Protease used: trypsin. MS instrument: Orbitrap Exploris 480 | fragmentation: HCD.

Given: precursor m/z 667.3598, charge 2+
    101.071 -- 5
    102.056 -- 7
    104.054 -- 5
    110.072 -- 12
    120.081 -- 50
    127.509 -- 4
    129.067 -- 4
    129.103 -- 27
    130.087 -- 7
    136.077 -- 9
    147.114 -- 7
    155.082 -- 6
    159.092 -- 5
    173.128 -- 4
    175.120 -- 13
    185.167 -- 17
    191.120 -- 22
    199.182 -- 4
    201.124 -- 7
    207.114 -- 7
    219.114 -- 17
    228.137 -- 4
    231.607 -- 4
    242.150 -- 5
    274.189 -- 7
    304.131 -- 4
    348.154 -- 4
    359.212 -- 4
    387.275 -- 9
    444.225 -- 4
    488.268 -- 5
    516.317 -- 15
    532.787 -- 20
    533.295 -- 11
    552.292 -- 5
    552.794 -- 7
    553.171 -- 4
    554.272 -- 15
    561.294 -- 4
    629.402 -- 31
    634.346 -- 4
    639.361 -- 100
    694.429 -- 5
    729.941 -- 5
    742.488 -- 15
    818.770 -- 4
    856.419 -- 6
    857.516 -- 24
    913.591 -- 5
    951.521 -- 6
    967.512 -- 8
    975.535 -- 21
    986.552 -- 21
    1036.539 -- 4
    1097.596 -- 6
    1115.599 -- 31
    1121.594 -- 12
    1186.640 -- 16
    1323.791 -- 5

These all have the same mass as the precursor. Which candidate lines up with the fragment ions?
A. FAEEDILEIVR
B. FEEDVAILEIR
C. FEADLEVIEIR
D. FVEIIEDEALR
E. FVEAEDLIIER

A, namely FAEEDILEIVR.

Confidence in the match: 0.99
Peak annotations:
120.081: imm(F)
629.402: y5
1115.599: y9
857.516: y7
191.120: a2
986.552: y8
219.114: b2
1186.640: y10
742.488: y6
516.317: y4
175.120: y1
387.275: y3
102.056: imm(E)
274.189: y2
1097.596: y9-H2O
348.154: b3